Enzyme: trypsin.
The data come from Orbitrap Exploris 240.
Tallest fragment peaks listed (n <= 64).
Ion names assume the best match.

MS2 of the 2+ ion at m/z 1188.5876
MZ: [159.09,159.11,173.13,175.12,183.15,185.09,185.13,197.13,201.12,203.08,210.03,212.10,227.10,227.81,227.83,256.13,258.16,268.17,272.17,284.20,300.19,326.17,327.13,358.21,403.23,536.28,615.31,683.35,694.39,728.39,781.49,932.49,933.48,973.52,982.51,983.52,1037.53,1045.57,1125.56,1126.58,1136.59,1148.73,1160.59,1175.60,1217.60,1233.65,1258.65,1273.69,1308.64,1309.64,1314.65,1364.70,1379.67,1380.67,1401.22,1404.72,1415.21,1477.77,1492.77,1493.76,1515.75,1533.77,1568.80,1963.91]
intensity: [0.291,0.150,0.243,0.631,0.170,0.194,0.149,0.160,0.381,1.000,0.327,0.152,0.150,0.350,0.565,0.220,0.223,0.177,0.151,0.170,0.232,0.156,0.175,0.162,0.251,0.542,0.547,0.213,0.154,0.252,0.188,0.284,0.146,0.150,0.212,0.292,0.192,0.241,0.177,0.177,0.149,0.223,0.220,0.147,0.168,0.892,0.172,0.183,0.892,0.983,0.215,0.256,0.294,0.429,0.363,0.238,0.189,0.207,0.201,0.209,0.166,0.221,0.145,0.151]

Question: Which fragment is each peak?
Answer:
175.12	y1
403.23	y3
615.31	y5
932.49	y8
1045.57	y9
1160.59	y10
1273.69	y11
1404.72	y12
1533.77	y13
1963.91	y17
201.12	b2
300.19	b3
728.39	b7
1515.75	y13-H2O
173.13	a2
326.17	int(LPD)
358.21	int(FLP)

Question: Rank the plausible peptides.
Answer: TVVLDEADEMLDLGFLPDVER
Chance of being right: 99%

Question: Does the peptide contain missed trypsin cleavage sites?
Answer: There are none.

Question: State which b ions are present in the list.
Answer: b2, b3 and b7.